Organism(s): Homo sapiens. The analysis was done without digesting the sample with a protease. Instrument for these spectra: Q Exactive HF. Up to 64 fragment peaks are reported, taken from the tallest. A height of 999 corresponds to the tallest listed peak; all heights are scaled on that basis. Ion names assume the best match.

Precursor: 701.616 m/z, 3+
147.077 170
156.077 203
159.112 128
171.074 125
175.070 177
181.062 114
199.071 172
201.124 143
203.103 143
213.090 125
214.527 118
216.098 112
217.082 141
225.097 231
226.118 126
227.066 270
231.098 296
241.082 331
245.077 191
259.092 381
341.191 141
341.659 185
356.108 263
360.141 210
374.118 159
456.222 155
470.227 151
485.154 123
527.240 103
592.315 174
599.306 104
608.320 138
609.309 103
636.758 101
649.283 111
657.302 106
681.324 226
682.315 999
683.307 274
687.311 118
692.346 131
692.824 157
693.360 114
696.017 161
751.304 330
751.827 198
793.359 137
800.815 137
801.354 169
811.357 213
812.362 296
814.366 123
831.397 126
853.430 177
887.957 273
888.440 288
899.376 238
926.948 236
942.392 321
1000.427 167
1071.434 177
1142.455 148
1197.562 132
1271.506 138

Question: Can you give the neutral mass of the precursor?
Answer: 2101.826 Da, from (m/z − 1.00728) × 3.

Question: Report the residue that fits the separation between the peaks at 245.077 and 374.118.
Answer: The gap amounts to 129.041; the matching residue is glutamate (E) at residue mass 129.043.

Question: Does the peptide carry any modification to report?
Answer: Modifications to report: none.

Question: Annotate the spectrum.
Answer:
156.077  y(1) +H
341.191  y(3) +KG
456.222  y(4) +D
682.315  y(6) +PE
341.659  y(6)^2
811.357  y(7) +E
942.392  y(8) +M
1071.434  y(9) +E
1271.506  y(11) +EA
751.304  y(13)^2 +TE
245.077  b(2) +ED
374.118  b(3) +E
793.359  y(7)-H2O
227.066  b(2)-H2O
356.108  b(3)-H2O
485.154  b(4)-H2O
217.082  a(2)
360.141  internal TEE
527.240  internal PEDKG

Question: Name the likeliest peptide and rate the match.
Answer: EDEEVTEEAEMEPEDKGH
Estimated confidence: confident, 99%
Next best: n/a

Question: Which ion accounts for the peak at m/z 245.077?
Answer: The ion b(2) accounts for m/z 245.077: the first 2 residues (ED), charge 1+.

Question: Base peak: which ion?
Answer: Ion y(6) is the peak at m/z 682.315: the last 6 residues (PEDKGH), charge 1+.

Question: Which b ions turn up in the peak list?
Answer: b2 and b3.

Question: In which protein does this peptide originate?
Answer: Tubulin beta-1 chain (TUBB1, Q9H4B7), residues 434 to 451.